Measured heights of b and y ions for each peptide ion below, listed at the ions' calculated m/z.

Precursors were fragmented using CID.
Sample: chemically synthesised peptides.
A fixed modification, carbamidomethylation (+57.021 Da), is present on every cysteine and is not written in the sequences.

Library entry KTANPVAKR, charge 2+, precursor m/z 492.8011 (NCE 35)
(175.119 61) y1
(208.119 2) b4^2
(230.150 5) b2
(237.163 2) y4^2
(285.690 5) y5^2
(301.187 6) b3
(303.214 11) y2
(306.179 5) b6^2
(342.711 20) y6^2
(374.251 21) y3
(378.230 21) y7^2
(415.230 15) b4
(428.754 100) y8^2
(473.319 51) y4
(512.283 8) b5
(570.372 81) y5
(611.351 15) b6
(682.388 11) b7
(684.415 28) y6
(755.452 50) y7
(810.483 34) b8
(856.500 51) y8

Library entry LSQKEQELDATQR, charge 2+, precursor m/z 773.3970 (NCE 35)
(303.178 2) y2
(329.182 3) b3
(352.190 1) y6^2
(404.225 16) y3
(422.214 1) b7^2
(457.277 11) b4
(475.262 86) y4
(545.262 1) y9^2
(586.320 25) b5
(590.289 46) y5
(609.310 28) y10^2
(622.312 1) b11^2
(673.339 15) y11^2
(686.341 2) b12^2
(703.373 45) y6
(714.378 13) b6
(716.855 38) y12^2
(832.416 36) y7
(843.421 19) b7
(956.505 19) b8
(960.474 61) y8
(1071.532 65) b9
(1089.517 100) y9
(1142.569 9) b10
(1217.612 22) y10
(1243.616 4) b11
(1345.671 1) y11
(1371.675 5) b12
(1432.703 1) y12

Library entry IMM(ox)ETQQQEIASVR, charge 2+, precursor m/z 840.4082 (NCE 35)
(245.132 1) b2
(274.187 10) y2
(361.219 65) y3
(392.167 7) b3
(432.257 100) y4
(521.210 14) b4
(529.783 1) y9^2
(545.341 53) y5
(580.307 2) y10^2
(622.258 14) b5
(644.828 1) y11^2
(674.383 53) y6
(718.346 90) y12^2
(750.316 25) b6
(783.866 26) y13^2
(802.442 66) y7
(878.375 25) b7
(930.500 76) y8
(1006.433 24) b8
(1058.559 68) y9
(1135.476 33) b9
(1159.607 52) y10
(1248.560 66) b10
(1288.649 32) y11
(1319.597 60) b11
(1406.629 12) b12
(1435.685 8) y12
(1505.697 13) b13
(1566.725 1) y13

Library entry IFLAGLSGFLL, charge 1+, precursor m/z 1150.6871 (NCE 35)
(374.244 1) b3
(392.254 1) y3
(445.281 1) b4
(449.276 1) y4
(502.302 3) b5
(536.308 2) y5
(615.386 8) b6
(649.392 3) y6
(702.419 4) b7
(706.413 8) y7
(759.440 13) b8
(777.451 8) y8
(890.535 8) y9
(906.508 79) b9
(1019.592 100) b10
(1037.603 4) y10

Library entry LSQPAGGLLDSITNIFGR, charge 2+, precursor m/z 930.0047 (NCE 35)
(329.182 1) b3
(379.209 12) y3
(426.235 1) b4
(492.293 7) y4
(497.272 2) b5
(554.293 2) b6
(568.309 1) y10^2
(606.336 8) y5
(611.315 2) b7
(653.362 2) y12^2
(681.872 2) y13^2
(707.383 22) y6
(717.391 3) y14^2
(724.399 6) b8
(765.917 100) y15^2
(820.468 21) y7
(829.947 14) y16^2
(837.483 9) b9
(873.463 10) y17^2
(907.500 38) y8
(952.510 7) b10
(1022.527 30) y9
(1039.542 3) b11
(1135.611 26) y10
(1152.626 8) b12
(1248.695 8) y11
(1253.674 3) b13
(1305.716 11) y12
(1362.738 17) y13
(1367.717 2) b14
(1433.775 4) y14
(1480.801 7) b15
(1530.828 33) y15
(1627.869 3) b16
(1658.886 1) y16
(1684.891 2) b17

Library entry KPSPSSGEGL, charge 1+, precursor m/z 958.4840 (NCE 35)
(313.187 2) b3
(410.240 3) b4
(462.219 4) y5
(497.272 4) b5
(549.251 2) y6
(584.304 8) b6
(641.325 8) b7
(646.304 100) y7
(733.336 54) y8
(770.368 48) b8
(827.389 15) b9
(830.389 37) y9

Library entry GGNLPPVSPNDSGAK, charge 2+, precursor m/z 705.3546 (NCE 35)
(229.093 4) b3
(275.171 1) y3
(342.177 13) b4
(362.203 2) y4
(388.183 1) y8^2
(437.717 1) y9^2
(439.230 2) b5
(477.230 1) y5
(534.770 100) y11^2
(536.283 1) b6
(591.273 6) y6
(591.312 6) y12^2
(635.351 14) b7
(648.333 1) y13^2
(688.326 10) y7
(722.383 5) b8
(775.358 20) y8
(874.427 1) y9
(933.479 1) b10
(971.479 11) y10
(1048.506 1) b11
(1068.532 80) y11
(1135.538 1) b12
(1181.616 1) y12
(1263.596 1) b14
(1295.659 1) y13

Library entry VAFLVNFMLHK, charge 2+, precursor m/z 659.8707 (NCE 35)
(284.172 8) y2
(318.181 24) b3
(338.186 1) y5^2
(395.207 1) y6^2
(397.256 11) y3
(431.265 25) b4
(444.742 3) y7^2
(501.284 13) y8^2
(528.296 19) y4
(530.334 12) b5
(574.818 100) y9^2
(610.336 22) y10^2
(644.377 8) b6
(675.365 15) y5
(789.408 76) y6
(791.445 6) b7
(888.476 77) y7
(922.486 6) b8
(1001.560 21) y8
(1035.570 6) b9
(1148.629 13) y9
(1172.629 14) b10
(1219.666 2) y10

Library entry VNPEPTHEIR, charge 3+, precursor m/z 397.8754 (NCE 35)
(175.119 1) y1
(209.126 1) y3^2
(214.119 100) b2
(277.656 1) y4^2
(288.203 4) y2
(311.171 1) b3
(376.706 13) y6^2
(388.190 3) b7^2
(417.246 1) y3
(440.214 1) b4
(441.227 3) y7^2
(452.712 1) b8^2
(537.267 1) b5
(546.775 14) y9^2
(554.305 1) y4
(638.314 1) b6
(655.352 1) y5
(752.405 12) y6
(881.448 1) y7

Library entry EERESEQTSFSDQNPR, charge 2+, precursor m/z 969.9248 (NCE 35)
(272.172 1) y2
(386.215 1) y3
(415.194 2) b3
(495.212 1) b8^2
(514.273 76) y4
(526.244 1) y9^2
(544.236 3) b4
(612.262 1) b10^2
(629.300 2) y5
(631.268 2) b5
(655.778 1) b11^2
(698.310 1) y12^2
(713.292 1) b12^2
(716.332 6) y6
(760.311 13) b6
(777.321 1) b13^2
(840.882 32) y14^2
(863.401 5) y7
(888.369 4) b7
(905.404 60) y15^2
(950.433 10) y8
(989.417 2) b8
(1051.480 9) y9
(1076.449 2) b9
(1179.539 16) y10
(1223.517 4) b10
(1308.582 3) y11
(1310.550 3) b11
(1395.614 11) y12
(1425.576 100) b12
(1524.656 6) y13
(1553.635 3) b13
(1667.678 10) b14
(1764.731 2) b15

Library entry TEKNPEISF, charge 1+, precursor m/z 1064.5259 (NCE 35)
(359.193 1) b3
(366.202 2) y3
(473.235 26) b4
(570.288 1) b5
(592.298 39) y5
(699.331 10) b6
(706.341 11) y6
(812.415 100) b7
(834.436 28) y7
(899.447 38) b8

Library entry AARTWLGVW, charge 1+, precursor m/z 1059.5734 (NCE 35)
(299.183 4) b3
(304.166 1) y2
(361.187 1) y3
(400.230 6) b4
(474.271 2) y4
(586.310 9) b5
(660.350 1) y5
(699.394 11) b6
(756.415 37) b7
(761.398 1) y6
(855.484 100) b8
(917.499 17) y7
(988.536 3) y8

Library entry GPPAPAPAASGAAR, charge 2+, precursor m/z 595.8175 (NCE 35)
(175.119 1) y1
(246.156 1) y2
(252.134 7) b3
(317.193 1) y3
(323.171 33) b4
(350.690 2) y8^2
(374.215 1) y4
(386.209 1) y9^2
(420.224 1) b5
(434.735 4) y10^2
(461.247 1) y5
(470.254 1) y11^2
(491.261 10) b6
(518.780 9) y12^2
(532.284 1) y6
(567.307 3) y13^2
(588.314 1) b7
(603.321 1) y7
(659.351 1) b8
(700.374 14) y8
(730.388 1) b9
(771.411 3) y9
(817.420 1) b10
(868.464 100) y10
(874.442 1) b11
(939.501 7) y11
(945.479 1) b12
(1016.516 1) b13
(1036.553 25) y12

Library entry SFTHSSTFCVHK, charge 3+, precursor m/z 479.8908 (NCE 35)
(147.113 3) y1
(192.124 1) y3^2
(235.108 12) b2
(237.111 2) b4^2
(272.139 3) y4^2
(284.172 4) y2
(324.143 1) b6^2
(336.155 5) b3
(345.673 10) y5^2
(374.667 1) b7^2
(383.240 9) y3
(396.197 20) y6^2
(439.713 4) y7^2
(448.201 5) b8^2
(473.214 11) b4
(483.229 1) y8^2
(528.216 2) b9^2
(543.271 24) y4
(551.759 29) y9^2
(560.246 2) b5
(577.750 2) b10^2
(602.282 100) y10^2
(646.280 19) b11^2
(647.278 3) b6
(675.817 8) y11^2
(690.339 14) y5
(748.326 5) b7
(791.387 3) y6
(878.419 2) y7
(895.394 1) b8
(965.451 7) y8
(1055.425 1) b9
(1102.510 1) y9
(1154.494 1) b10